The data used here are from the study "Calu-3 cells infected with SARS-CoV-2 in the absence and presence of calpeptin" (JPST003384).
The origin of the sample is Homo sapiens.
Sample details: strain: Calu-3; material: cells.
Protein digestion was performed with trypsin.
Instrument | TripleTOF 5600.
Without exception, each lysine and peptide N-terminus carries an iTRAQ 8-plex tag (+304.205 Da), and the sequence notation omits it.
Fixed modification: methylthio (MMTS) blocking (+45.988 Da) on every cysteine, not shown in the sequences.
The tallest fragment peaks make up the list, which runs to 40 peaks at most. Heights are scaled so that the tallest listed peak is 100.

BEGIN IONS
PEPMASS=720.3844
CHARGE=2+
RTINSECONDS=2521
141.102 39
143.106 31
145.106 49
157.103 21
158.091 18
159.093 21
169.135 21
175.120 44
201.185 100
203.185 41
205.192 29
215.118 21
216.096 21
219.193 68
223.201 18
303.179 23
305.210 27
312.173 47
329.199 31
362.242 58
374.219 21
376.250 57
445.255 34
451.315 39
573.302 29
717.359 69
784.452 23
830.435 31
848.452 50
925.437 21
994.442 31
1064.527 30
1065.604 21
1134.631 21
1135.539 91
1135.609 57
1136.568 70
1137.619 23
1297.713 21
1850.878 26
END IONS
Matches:
1) ASEGPAFFPGR | secure
Modifications: only the fixed ones | Chemical formula: C59[13C]7H98N17[15N]O18 | Precursor error: +2.1 ppm | Matched intensity: 20% | Bonds covered: 5 of 10 | Protein: Phenylalanine--tRNA ligase beta subunit (FARSB, Q9NSD9) | Position in protein: 537-547 | Neutral mass: 1438.754 Da | Order not shown by the fragments: S2-E3, G4-A6, P9-G10
Explained peaks: 158.09 (y1-NH3); 175.12 (y1); 215.12 (y2-NH3); 312.17 (y5 2+); 329.20 (y3); 376.25 (b1); 848.45 (y8); 1064.53 (y10)